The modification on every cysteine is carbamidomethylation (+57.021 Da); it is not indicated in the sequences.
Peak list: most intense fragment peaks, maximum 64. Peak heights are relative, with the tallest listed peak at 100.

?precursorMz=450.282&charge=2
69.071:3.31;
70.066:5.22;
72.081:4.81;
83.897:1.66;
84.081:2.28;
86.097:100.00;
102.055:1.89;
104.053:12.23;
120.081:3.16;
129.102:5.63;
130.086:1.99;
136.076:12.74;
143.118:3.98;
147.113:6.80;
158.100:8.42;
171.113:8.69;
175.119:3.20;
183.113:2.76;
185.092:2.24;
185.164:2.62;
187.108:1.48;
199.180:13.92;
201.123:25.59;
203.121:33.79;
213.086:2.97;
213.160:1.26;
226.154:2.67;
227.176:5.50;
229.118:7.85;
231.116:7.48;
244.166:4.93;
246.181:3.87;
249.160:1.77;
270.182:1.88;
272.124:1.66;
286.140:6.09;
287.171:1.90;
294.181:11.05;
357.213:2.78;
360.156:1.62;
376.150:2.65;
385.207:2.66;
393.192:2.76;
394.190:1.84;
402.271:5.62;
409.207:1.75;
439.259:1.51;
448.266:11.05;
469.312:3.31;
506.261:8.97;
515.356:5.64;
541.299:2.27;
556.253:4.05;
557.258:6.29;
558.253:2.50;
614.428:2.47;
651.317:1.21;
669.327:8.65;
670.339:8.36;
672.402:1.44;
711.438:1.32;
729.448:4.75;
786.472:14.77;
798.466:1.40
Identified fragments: {"y1 +K": 147.113, "y2 +V": 246.181, "y4 +GV": 402.271, "y5 +I": 515.356, "y6 +V": 614.428, "y7 +D": 729.448, "y8 +G": 786.472, "b2 +IG": 171.113, "b3 +D": 286.140, "b4 +V": 385.207, "y1-H2O": 129.102, "y1-NH3": 130.086, "y7-H2O": 711.438, "a2": 143.118, "a4": 357.213, "VIG internal": 270.182, "GDV internal": 272.124, "immonium V": 72.081, "immonium K-NH3": 84.081, "immonium L/I": 86.097}
Rank 1: IGDVIGVVK (confidence 99%)
Elemental formula: C41H74N10O12; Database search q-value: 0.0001; Protein: Adenylosuccinate synthetase (PSYICH_LOCUS11060, A0A9P0CX26); Location: 281-289; Protein's organism: Psylliodes chrysocephalus; Neutral mass: 898.549 Da; Order taken from the database: G6-V7

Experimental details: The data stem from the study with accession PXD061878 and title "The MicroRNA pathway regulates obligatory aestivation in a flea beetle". Derived from Psylliodes chrysocephalus. Recorded for this sample: material: whole body, adult females (pool of 4). Enzyme used for proteolysis: trypsin. Recorded with HCD fragmentation (instrument: Q Exactive).